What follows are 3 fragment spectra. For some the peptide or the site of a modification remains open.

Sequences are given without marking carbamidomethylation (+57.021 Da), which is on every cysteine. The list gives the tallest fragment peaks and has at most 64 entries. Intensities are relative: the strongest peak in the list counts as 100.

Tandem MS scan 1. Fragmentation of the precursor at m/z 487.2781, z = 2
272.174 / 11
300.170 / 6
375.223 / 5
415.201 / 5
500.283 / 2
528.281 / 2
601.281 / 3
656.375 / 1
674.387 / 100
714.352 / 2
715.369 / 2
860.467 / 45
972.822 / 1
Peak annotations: 375.223 = y3 | 674.387 = y5 | 860.467 = y6 | 300.170 = b2 | 656.375 = y5-H2O | 272.174 = a2 | 528.281 = internal WLDL
Assignment: LWWLDLK (very likely, 85%)
Precursor mass error: -1.7 ppm | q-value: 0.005 | Source protein: Hemopexin (Hpx, Q91X72) | Protein positions: 378-384 | Organism: Mus musculus | Precursor neutral mass: 972.542 Da | Residues whose order the peaks leave open: W3-L4, D5-K7

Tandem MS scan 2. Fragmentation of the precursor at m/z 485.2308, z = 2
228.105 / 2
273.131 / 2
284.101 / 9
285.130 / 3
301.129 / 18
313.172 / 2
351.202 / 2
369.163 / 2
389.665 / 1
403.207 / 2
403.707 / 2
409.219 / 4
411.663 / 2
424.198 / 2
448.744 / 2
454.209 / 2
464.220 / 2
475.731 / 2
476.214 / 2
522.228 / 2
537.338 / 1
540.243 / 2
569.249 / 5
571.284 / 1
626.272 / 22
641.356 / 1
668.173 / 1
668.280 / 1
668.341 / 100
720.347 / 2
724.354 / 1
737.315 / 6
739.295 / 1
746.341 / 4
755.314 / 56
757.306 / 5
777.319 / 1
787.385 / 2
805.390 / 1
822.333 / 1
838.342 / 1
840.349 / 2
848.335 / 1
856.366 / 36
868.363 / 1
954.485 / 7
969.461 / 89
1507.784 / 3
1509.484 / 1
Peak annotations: 409.219 = y3 | 569.249 = y4 | 285.130 = y4++ | 626.272 = y5 | 755.314 = y6 | 856.366 = y7 | 838.342 = y7-H2O | 777.319 = b7-H2O
Assignment: LTEGCSFR (very likely, 85%)
Precursor mass error: +8.7 ppm | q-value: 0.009 | Precursor neutral mass: 968.447 Da | Residues whose order the peaks leave open: S6-R8

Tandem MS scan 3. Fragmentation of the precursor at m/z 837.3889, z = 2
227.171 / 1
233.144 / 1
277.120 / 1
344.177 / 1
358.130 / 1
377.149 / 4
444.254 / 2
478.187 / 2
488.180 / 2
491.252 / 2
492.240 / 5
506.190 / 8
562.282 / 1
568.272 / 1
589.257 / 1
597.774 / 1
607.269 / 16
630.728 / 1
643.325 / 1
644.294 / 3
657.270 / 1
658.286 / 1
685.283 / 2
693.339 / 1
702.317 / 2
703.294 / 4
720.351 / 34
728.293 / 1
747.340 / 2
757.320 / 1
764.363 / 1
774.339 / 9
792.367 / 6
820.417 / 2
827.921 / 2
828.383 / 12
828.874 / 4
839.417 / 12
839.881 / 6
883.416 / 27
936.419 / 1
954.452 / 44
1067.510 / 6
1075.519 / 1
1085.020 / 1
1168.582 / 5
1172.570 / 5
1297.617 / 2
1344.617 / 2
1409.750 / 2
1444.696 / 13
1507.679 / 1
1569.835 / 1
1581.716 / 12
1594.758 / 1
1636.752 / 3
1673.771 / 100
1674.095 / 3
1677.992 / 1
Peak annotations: none
Assignment: not identified
Precursor neutral mass: 1672.763 Da

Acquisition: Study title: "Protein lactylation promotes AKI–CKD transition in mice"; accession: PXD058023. The sample derives from Mus musculus. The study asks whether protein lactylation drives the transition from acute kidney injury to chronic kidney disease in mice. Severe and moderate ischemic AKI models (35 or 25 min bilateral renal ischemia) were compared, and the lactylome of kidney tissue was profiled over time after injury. Protease for the digest: trypsin. The mass spectrometer used for acquisition was timsTOF Pro. Fragment peaks have been charge-reduced to 1+ wherever their charge could be determined.